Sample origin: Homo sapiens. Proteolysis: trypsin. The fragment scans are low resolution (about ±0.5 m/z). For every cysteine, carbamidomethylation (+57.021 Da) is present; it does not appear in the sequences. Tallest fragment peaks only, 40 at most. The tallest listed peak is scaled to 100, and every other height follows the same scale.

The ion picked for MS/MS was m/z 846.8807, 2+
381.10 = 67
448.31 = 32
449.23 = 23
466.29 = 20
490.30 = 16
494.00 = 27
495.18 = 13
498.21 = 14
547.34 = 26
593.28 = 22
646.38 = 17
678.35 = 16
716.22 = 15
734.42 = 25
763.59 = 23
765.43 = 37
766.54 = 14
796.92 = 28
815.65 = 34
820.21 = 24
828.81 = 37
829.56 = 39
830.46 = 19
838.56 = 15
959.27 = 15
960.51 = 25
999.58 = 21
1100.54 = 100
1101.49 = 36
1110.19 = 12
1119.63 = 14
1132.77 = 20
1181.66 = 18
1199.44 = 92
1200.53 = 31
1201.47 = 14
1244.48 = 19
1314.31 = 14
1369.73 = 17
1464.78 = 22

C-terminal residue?
That is arginine (R).

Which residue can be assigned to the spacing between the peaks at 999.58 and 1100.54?
It works out to 100.96, which fits threonine (T) (residue mass 101.05).

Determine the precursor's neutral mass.
A neutral mass of 1691.747 Da follows from (m/z − 1.00728) × 2.

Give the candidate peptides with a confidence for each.
CYGIVTM(+15.99)SSSTEVSR
Match probability: 0.99
Other candidates: none close

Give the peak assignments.
y10 (1100.54), y11 (1199.44), b3 (381.10), y7 (765.43), y10 M+1 (1101.49), y11 M+1 (1200.53), b4 (494.00), b5 (593.28), y9 (999.58), a4 (466.29), y13 (1369.73), y4 (490.30), y6 (678.35), y7 M+1 (766.54)

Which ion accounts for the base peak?
m/z 1100.54 represents y10, namely the last 10 residues (TMSSSTEVSR), charge 1+.